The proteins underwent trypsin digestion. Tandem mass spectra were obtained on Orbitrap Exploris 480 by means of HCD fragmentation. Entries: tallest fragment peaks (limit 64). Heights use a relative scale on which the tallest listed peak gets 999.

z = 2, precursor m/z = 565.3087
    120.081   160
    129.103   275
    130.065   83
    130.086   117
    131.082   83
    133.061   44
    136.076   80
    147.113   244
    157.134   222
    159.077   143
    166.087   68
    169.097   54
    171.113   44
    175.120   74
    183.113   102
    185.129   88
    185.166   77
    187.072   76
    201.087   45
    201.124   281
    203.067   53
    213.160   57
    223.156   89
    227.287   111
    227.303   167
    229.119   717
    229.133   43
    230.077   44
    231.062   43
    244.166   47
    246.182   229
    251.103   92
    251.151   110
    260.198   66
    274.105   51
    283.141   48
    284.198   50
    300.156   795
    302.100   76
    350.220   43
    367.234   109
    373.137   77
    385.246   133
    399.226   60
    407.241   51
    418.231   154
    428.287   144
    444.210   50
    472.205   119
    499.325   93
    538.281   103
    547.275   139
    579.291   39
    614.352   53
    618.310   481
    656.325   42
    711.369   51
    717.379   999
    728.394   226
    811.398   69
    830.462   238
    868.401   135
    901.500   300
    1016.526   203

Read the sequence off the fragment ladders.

The precursor, m/z 565.3087 with charge state 2+, has neutral mass 1128.603 Da.

For the y series, read from the C-terminus and start from water plus a proton (19.018):
y1 147.113: +128.095 = K
y2 246.182: +99.069 = V
y4 418.231: +172.049 = perhaps D + G (order unknown)
y5 547.275: +129.044 = E
y6 618.310: +71.035 = A
y7 717.379: +99.069 = V
y8 830.462: +113.083 = L/I
y9 901.500: +71.038 = A
y10 1016.526: +115.026 = D
From the end of the y ladder to the whole peptide (MH+): 113.08 = L/I

b ladder from the N-terminus, baseline proton = 1.007:
b2 229.119: +228.112 = perhaps D + L/I, or E + V, or M + P (order unknown)
b3 300.156: +71.037 = A

Partial sequence: LDALVAE[172.049]VK. Leu and Ile weigh the same, so both are written L.

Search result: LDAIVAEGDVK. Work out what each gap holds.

172.049: GD, 172.048 by calculation
The peptide's calculated mass is 1128.603 Da.

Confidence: 99%
Assignments: y7 = 717.379 | b3 = 300.156 | b2 = 229.119 | y6 = 618.310 | y9 = 901.500 | a2 = 201.124 | y1-H2O = 129.103 | y1 = 147.113 | y8 = 830.462 | y2 = 246.182 | int AI-CO = 157.134 | y10 = 1016.526 | y4 = 418.231 | int DA-CO = 159.077 | y5 = 547.275 | y1-NH3 = 130.086 | int AI = 185.129 | int AEGD = 373.137 | int IV-CO = 185.166 | int EGD = 302.100 | int DA = 187.072 | int DAIV = 399.226 | int IV = 213.160 | int AIV = 284.198 | int AE = 201.087 | int VA = 171.113